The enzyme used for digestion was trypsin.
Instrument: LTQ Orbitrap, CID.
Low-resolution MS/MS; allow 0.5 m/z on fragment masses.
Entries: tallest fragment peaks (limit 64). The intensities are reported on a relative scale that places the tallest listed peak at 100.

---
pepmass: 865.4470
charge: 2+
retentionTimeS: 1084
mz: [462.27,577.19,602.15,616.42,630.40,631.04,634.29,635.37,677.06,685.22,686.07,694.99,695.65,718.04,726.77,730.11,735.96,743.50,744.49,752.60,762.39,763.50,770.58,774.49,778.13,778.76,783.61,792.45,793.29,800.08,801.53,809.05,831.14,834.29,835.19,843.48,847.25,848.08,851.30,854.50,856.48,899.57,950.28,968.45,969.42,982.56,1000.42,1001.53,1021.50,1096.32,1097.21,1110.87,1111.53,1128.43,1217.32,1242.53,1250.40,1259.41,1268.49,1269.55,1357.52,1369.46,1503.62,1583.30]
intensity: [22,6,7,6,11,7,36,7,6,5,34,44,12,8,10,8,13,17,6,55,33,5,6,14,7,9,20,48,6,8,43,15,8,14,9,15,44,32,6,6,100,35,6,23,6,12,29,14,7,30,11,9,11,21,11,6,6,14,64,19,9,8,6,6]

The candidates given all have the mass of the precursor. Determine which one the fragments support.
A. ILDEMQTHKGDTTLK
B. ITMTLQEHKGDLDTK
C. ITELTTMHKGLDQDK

ILDEMQTHKGDTTLK, listed as A.

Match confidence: almost certain
Identified fragments: 462.27 y4+, 577.19 y5+, 602.15 b5+, 616.42 y6-H2O+, 630.40 y11++, 634.29 y6+, 635.37 y6+ isotope, 694.99 y12++, 730.11 b6+, 735.96 b13++, 743.50 y13-H2O++, 752.60 y13++, 762.39 y7+, 763.50 y7+ isotope, 792.45 b14++, 809.05 y14++, 831.14 b7+, 856.48 precursor-H2O++, 899.57 y8+, 950.28 b8-H2O+, 968.45 b8+, 969.42 b8+ isotope, 982.56 y9-H2O+, 1000.42 y9+, 1001.53 y9+ isotope, 1096.32 b9+, 1097.21 b9+ isotope, 1111.53 y10-NH3+, 1128.43 y10+, 1242.53 y11-NH3+, 1250.40 b11-H2O+, 1259.41 y11+, 1268.49 b11+, 1269.55 b11+ isotope, 1369.46 b12+, 1503.62 y13+